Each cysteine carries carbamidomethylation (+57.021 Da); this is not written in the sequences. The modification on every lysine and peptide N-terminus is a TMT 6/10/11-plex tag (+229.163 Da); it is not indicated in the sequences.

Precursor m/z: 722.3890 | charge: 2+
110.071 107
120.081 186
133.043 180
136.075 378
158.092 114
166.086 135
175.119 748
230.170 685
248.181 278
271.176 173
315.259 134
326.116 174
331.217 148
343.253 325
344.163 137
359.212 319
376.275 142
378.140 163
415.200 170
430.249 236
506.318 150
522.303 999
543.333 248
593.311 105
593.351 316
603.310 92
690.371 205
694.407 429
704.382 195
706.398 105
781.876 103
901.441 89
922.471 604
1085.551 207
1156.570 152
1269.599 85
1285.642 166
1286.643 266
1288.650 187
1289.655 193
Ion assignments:
mz,ion
175.119,y1
522.303,y4
901.441,y7
359.212,b1
430.249,b2
543.333,b3
706.398,b4
922.471,b6
1156.570,b8
158.092,y1-NH3
271.176,y2-NH3
331.217,a1
136.075,imm(Y)
230.170,whole tag
Shortlist:
* EALYTDYALR (very strong, 99%)
Chemical formula: C63[13C]4H103N14[15N]O20
Calculated mass: 1442.7608 Da
Precursor error: +1.8 ppm
Matched intensity: 51%
Cleavages seen: 7 of 9
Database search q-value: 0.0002
Measured neutral mass: 1442.763 Da

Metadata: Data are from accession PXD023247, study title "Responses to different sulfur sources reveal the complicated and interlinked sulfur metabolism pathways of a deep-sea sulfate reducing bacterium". The sample was obtained from Oceanidesulfovibrio marinus. Proteolysis: trypsin. Acquired on Q Exactive Plus with HCD.